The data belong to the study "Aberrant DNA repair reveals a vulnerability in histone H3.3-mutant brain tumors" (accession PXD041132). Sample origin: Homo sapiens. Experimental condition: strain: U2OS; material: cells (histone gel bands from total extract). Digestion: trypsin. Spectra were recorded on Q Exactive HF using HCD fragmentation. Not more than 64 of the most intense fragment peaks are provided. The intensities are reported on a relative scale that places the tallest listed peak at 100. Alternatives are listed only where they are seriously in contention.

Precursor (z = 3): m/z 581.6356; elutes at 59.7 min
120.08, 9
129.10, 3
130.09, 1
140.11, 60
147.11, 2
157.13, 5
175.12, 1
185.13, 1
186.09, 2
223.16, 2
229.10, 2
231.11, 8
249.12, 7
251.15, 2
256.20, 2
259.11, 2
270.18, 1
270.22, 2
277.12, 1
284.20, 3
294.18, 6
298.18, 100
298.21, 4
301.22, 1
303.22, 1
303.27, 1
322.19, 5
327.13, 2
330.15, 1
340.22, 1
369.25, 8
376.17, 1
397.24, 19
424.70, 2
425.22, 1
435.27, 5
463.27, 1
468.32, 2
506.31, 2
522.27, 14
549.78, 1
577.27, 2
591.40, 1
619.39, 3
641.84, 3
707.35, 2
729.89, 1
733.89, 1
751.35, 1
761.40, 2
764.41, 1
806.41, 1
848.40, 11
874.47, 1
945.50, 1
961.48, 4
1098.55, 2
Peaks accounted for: y1 (147.11), y2 (294.18), y3 (425.22), y4 (522.27), y6 (751.35), y7 (848.40), y7(2+) (424.70), y8 (961.48), y9 (1098.55), y9(2+) (549.78), y10(2+) (641.84), y12(2+) (733.89), b2 (277.12), y1-H2O (129.10), y1-NH3 (130.09), b2-H2O (259.11), b3-H2O (330.15), b6-H2O (764.41), a2 (249.12), int(PND) (327.13), int(ALK[Propionyl]) (369.25), int(PMF) (376.17), int(LK[Propionyl]H) (435.27), int(ALK[Propionyl]H) (506.31), imm(F) (120.08)
Ranked matches:
1. EFALK[Propionyl]HLPNDPMFK [fairly confident]
Modifications: propionylation on K5
Monoisotopic mass: 1741.8862 Da
Precursor mass error: -0.7 ppm
Explained intensity: 28%
Backbone bonds with an ion: 10 of 13
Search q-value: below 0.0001
Protein's organism: Homo sapiens
Measured neutral mass: 1741.885 Da